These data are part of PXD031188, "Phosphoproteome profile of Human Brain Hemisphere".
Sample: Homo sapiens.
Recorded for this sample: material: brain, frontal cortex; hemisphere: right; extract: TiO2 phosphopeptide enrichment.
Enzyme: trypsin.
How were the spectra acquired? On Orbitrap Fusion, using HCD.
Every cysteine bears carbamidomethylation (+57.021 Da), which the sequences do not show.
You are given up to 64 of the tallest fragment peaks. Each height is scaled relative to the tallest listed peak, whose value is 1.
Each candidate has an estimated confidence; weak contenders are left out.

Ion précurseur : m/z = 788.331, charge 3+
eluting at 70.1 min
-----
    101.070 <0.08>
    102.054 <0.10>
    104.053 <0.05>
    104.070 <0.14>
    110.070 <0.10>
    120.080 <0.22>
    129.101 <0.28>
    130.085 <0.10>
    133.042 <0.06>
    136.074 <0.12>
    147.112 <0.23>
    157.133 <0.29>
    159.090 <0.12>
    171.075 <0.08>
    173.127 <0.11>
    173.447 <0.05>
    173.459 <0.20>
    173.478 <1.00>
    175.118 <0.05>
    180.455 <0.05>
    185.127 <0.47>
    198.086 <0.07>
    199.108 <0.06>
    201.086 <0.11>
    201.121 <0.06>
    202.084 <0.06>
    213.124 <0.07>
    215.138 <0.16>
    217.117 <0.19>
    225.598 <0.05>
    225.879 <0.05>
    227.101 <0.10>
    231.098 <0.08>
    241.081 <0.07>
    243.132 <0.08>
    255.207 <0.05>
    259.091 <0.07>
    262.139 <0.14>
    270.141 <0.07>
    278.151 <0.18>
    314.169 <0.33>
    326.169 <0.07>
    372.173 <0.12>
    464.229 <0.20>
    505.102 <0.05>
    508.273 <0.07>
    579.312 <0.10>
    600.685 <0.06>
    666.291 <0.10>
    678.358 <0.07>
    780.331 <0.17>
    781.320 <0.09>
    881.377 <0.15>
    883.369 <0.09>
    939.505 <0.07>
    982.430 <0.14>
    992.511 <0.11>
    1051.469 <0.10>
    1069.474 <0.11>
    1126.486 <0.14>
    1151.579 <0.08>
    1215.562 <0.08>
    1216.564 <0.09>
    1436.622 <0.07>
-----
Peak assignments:
147.112  y1
278.151  y2
464.229  y3
666.291  y5
780.331  y6
881.377  y7
982.430  y8
1126.486  y10
185.127  b2
314.169  b3
129.101  y1-H2O
130.085  y1-NH3
157.133  a2
372.173  internal-ELE
101.070  imm Q
102.054  imm E
104.053  imm M
159.090  imm W
What it could be:
1) IAELEEEQS(+79.97)QGSTTNSDWMK: secure, 98%
Chemical formula: C94H148N25O42PS; Calculated mass: 2361.9672 Da; Matched intensity: 39%; Bond coverage: 10 of 19; Protein: Microtubule-associated protein 1B (MAP1B, P46821); Taxon: Homo sapiens; Residues whose order the peaks leave open: I1-A2, L4-Q10, G11-S12, S16-D17